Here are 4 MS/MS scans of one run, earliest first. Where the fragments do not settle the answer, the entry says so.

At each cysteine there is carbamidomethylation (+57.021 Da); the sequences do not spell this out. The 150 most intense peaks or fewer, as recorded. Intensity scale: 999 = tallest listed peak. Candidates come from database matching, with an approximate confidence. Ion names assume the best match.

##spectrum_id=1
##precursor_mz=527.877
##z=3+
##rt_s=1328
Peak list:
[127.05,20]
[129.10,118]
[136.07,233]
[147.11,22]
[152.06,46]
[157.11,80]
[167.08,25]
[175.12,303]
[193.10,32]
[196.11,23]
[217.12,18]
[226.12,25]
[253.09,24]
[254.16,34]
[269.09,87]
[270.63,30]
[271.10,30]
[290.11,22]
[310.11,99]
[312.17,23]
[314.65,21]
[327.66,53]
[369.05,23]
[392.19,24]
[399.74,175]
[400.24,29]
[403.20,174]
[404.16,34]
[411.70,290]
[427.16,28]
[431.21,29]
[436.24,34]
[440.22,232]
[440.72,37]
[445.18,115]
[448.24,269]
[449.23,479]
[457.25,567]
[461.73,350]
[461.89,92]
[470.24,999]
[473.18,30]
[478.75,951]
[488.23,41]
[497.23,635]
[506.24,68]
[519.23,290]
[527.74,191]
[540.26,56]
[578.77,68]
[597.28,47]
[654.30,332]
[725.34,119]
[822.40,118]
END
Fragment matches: y1 +R = 175.12 | y4 +GGN = 403.20 | y5 +H = 540.26 | y5²⁺ = 270.63 | y6 +G = 597.28 | y7 +G = 654.30 | y7²⁺ = 327.66 | y8 +A = 725.34 | y9 +P = 822.40 | y9²⁺ = 411.70 | y10²⁺ +G = 440.22 | y12²⁺ +GG = 497.23 | y13²⁺ +Y = 578.77 | y1-H2O = 157.11 | b4-H3PO4 = 271.10 | internal GPA = 226.12 | imm Y = 136.07 | y10²⁺ isotope = 440.72
Hits:
1. S(ph)SGGGYGGGPAGGHGGNR (prob. 0.50)
2. SS(ph)GGGYGGGPAGGHGGNR (prob. 0.50)
The fragments leave the site open.

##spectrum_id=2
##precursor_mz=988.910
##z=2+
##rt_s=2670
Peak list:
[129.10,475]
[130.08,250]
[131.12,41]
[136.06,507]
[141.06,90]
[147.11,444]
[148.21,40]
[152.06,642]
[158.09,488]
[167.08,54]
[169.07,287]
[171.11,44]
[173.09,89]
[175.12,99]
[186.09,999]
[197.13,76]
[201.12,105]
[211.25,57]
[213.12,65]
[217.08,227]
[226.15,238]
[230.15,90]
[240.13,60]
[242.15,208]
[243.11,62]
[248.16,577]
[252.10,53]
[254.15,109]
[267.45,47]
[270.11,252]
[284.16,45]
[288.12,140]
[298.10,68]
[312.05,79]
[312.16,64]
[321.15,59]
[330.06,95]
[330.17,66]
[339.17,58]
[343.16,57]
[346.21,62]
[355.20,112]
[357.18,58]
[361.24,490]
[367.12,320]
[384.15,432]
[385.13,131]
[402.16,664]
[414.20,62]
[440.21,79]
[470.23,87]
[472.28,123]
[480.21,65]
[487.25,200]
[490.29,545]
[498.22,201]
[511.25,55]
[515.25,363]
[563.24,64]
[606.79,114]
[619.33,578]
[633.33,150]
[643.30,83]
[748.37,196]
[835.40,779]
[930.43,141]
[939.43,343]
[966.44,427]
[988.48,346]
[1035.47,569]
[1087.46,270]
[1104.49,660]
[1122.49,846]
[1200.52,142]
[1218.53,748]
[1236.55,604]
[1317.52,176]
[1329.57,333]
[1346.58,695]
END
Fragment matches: y1 +K = 147.11 | y2 +T = 248.16 | y3 +L = 361.24 | y4 +E = 490.29 | y5 +E = 619.33 | y6 +E = 748.37 | y7 +S = 835.40 | y8 +M = 966.44 | b2 +NA = 186.09 | b4 +TD = 402.16 | b5 +L = 515.25 | b6 +Q = 643.30 | y1-H2O = 129.10 | y1-NH3 = 130.08 | y2-H2O = 230.15 | y4-H2O = 472.28 | y9-H3PO4 = 1035.47 | y10-H3PO4 = 1122.49 | y11-H3PO4 = 1236.55 | b3-NH3 = 270.11 | b4-H2O = 384.15 | b4-NH3 = 385.13 | b5-NH3 = 498.22 | a2 = 158.09 | internal AT = 173.09 | internal TD = 217.08 | internal LQ = 242.15 | internal QN = 243.11 | internal TDL-H2O = 312.16 | internal TDL = 330.17 | internal DLQ = 357.18
Hits:
1. NATDLQNSS(ph)MSEEELTK (prob. 0.80)
2. NATDLQNS(ph)SMSEEELTK (prob. 0.15)
The fragments leave the site open.

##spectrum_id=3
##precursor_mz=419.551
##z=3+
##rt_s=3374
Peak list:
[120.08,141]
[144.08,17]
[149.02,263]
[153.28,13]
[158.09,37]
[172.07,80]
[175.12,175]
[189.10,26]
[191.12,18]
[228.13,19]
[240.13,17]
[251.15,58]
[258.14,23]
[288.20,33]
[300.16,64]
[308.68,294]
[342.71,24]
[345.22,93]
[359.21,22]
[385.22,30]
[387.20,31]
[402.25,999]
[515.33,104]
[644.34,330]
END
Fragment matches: y1 +R = 175.12 | y2 +L = 288.20 | y3 +G = 345.22 | y4 +G = 402.25 | y5 +L = 515.33 | b2 +KE = 258.14 | y1-NH3 = 158.09 | y4-NH3 = 385.22 | b2-H2O = 240.13 | b6-H3PO4 = 644.34 | internal LGG = 228.13 | imm F = 120.08
Hits:
1. KEGLS(ph)FLGGLR (prob. 0.99)

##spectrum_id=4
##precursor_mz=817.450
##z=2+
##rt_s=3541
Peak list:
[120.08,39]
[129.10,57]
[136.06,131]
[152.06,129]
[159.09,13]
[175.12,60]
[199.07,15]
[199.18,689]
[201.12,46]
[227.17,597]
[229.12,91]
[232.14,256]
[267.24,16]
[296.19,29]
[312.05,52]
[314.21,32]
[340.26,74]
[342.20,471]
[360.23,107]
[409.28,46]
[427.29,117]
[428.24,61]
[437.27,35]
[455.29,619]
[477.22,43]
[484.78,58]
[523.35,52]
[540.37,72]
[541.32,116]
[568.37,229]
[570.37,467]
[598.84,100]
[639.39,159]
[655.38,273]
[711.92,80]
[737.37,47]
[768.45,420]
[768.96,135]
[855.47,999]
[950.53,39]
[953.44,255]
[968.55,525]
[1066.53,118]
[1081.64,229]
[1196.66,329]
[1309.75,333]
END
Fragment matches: y1 +R = 175.12 | y2 +G = 232.14 | y3 +K = 360.23 | y5 +PI = 570.37 | y6 +S(ph) = 737.37 | y8 +SE = 953.44 | y8²⁺ = 477.22 | y9 +I = 1066.53 | b2 +II = 227.17 | b3 +L = 340.26 | b4 +D = 455.29 | b5 +L = 568.37 | y6-H3PO4 = 639.39 | y8-H3PO4 = 855.47 | y8-H3PO4²⁺ = 428.24 | y9-H3PO4 = 968.55 | y9-H3PO4²⁺ = 484.78 | y10-H3PO4 = 1081.64 | y10-H3PO4²⁺ = 541.32 | y11-H3PO4 = 1196.66 | y11-H3PO4²⁺ = 598.84 | y12-H3PO4 = 1309.75 | y12-H3PO4²⁺ = 655.38 | y13-H3PO4²⁺ = 711.92 | b4-H2O = 437.27 | a2 = 199.18 | a4 = 427.29 | a5 = 540.37 | internal IS = 201.12 | internal LD = 229.12 | internal LIS-H2O = 296.19 | internal LIS = 314.21 | internal ILD = 342.20
Hits:
1. IILDLISES(ph)PIKGR (prob. 0.99)

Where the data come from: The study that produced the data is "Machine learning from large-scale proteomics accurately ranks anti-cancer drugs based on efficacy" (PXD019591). Organism(s): Homo sapiens. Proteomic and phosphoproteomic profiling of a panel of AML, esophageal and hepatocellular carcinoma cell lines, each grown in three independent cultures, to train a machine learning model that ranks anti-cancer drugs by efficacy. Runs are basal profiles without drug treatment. Conditions of this sample: material: cancer cell line. Proteolysis was carried out with trypsin. Data were collected on Q Exactive Plus.